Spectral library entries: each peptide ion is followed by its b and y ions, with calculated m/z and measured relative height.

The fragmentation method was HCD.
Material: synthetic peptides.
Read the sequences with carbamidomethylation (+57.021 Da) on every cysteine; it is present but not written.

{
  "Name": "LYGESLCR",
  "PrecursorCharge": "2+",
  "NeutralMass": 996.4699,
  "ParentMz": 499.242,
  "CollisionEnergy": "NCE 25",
  "data": {"175.119": [157, "y1"], "268.136": [5, "y4²⁺"], "277.155": [2629, "b2"], "332.658": [7, "y5²⁺"], "334.176": [459, "b3"], "335.150": [239, "y2"], "361.169": [40, "y6²⁺"], "442.700": [995, "y7²⁺"], "448.234": [274, "y3"], "463.219": [204, "b4"], "535.266": [1454, "y4"], "550.251": [44, "b5"], "663.335": [20, "b6"], "664.308": [541, "y5"], "721.330": [10000, "y6"], "884.393": [1666, "y7"]}
}

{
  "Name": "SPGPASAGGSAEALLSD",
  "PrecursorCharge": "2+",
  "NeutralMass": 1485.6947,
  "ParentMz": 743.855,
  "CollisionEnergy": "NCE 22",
  "data": {"134.045": [616, "y1"], "221.077": [4066, "y2"], "334.161": [4089, "y3"], "410.203": [329, "b5"], "447.245": [1168, "y4"], "497.235": [505, "b6"], "518.282": [407, "y5"], "568.273": [943, "b7"], "840.385": [579, "b11"], "969.427": [2024, "b12"], "1040.464": [8823, "b13"], "1153.548": [10000, "b14"], "1266.632": [1698, "b15"]}
}

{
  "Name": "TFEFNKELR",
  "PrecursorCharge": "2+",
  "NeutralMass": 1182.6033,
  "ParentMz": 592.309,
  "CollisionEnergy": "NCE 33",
  "data": {"175.119": [2045, "y1"], "249.123": [7031, "b2"], "273.174": [69, "y4²⁺"], "288.203": [4722, "y2"], "330.195": [350, "y5²⁺"], "378.166": [2214, "b3"], "403.730": [1608, "y6²⁺"], "417.246": [1718, "y3"], "468.251": [2649, "y7²⁺"], "525.234": [150, "b4"], "541.785": [3750, "y8²⁺"], "545.341": [1963, "y4"], "639.277": [54, "b5"], "659.383": [4138, "y5"], "767.372": [64, "b6"], "806.452": [7344, "y6"], "896.415": [580, "b7"], "935.495": [10000, "y7"], "1009.499": [86, "b8"], "1082.563": [478, "y8"]}
}

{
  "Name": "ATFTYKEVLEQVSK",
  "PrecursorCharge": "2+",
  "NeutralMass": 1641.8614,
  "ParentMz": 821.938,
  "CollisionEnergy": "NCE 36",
  "data": {"147.113": [5083, "y1"], "173.092": [2683, "b2"], "234.145": [10000, "y2"], "333.213": [3413, "y3"], "421.208": [3713, "b4"], "461.272": [2690, "y4"], "530.306": [637, "y9²⁺"], "590.314": [2959, "y5"], "703.398": [3130, "y6"], "712.366": [561, "b6"], "802.467": [2113, "y7"], "841.409": [2279, "b7"], "931.509": [3188, "y8"], "940.477": [2434, "b8"], "1053.562": [695, "b9"], "1059.604": [3115, "y9"], "1182.604": [584, "b10"], "1222.668": [2593, "y10"], "1323.715": [1534, "y11"]}
}